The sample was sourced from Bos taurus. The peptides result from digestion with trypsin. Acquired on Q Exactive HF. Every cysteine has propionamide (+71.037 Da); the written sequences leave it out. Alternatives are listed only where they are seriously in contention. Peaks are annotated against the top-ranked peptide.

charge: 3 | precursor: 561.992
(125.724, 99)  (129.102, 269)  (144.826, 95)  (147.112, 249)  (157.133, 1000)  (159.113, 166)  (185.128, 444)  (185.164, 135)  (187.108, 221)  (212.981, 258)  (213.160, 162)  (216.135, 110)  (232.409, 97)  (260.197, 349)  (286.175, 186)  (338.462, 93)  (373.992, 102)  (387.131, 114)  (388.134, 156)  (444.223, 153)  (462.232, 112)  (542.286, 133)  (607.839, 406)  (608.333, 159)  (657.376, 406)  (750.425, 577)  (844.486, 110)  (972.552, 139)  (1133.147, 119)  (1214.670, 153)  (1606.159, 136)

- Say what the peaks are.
  - y1 +K, 147.112
- y2 +L, 260.197
- y7, 844.486
- y8 +Q, 972.552
- y10 +LE, 1214.670
- y10++, 607.839
- y11++ +V, 657.376
- y13++ +SV, 750.425
- b2 +AL, 185.128
- y1-H2O, 129.102
- y9-H2O++, 542.286
- a2, 157.133
- internal SV-CO, 159.113
- internal VL-CO, 185.164
- internal SV, 187.108
- internal VL, 213.160
- internal SVV, 286.175

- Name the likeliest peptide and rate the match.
  ALSVVLEQDKVQNLK (prob. 99%)

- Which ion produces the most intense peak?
  Ion a2 is the peak at m/z 157.133: the first 2 residues (AL), charge 1+, minus CO.